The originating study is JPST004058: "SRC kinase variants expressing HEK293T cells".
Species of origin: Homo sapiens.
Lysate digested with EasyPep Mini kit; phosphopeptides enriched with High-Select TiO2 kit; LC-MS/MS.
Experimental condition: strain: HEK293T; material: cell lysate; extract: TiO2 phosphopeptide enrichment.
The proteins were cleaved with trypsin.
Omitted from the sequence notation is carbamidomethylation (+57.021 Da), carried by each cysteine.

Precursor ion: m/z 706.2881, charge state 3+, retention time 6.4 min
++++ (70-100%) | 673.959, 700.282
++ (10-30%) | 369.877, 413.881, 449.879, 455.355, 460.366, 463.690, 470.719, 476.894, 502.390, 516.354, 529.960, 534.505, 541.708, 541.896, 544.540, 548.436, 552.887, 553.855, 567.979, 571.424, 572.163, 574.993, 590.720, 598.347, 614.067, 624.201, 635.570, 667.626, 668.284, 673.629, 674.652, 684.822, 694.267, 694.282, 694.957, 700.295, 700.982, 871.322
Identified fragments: b9(2+) (541.708), b10-17(2+) (590.720), parent-98(3+) (673.629), parent-18(3+) (700.282), b15(2+) (871.322)
Shortlist: {"EKEGS[Phospho]RGEEDTGQEEGGSR": "45%", "EKEGSRGEEDTGQEEGGS[Phospho]R": "10%"}
Observed mass: 2115.842 Da